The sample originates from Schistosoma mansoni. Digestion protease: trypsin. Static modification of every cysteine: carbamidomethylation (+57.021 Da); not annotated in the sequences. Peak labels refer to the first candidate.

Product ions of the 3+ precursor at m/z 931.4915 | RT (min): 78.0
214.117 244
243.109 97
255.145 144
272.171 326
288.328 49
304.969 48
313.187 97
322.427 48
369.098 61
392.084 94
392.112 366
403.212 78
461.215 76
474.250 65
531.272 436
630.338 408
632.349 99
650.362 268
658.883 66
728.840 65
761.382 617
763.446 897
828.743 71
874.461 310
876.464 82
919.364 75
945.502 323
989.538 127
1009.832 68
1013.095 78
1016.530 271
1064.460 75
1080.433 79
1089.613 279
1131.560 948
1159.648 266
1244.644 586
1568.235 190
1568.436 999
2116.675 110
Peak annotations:
y11: 1131.560
b7: 763.446
y7: 761.382
y12: 1244.644
y5: 531.272
y6: 630.338
y2: 272.171
y9: 945.502
y8: 874.461
y10: 1016.530
b6: 650.362
b11: 1159.648
b2: 214.117
y2-17: 255.145
b9: 989.538
b6-18: 632.349
b3: 313.187
internal NQ: 243.109
y3: 403.212
internal AFNQ: 461.215
y4: 474.250
Candidates:
#1 NVVVTHIPEVAFNQIDAALMVGAMPR (99%)
Calculated monoisotopic mass: 2791.4513 Da
Species: Schistosoma mansoni
Order taken from the database: N1-V2, V4-H6, P8-E9, V10-A11, F12-Q14, P25-R26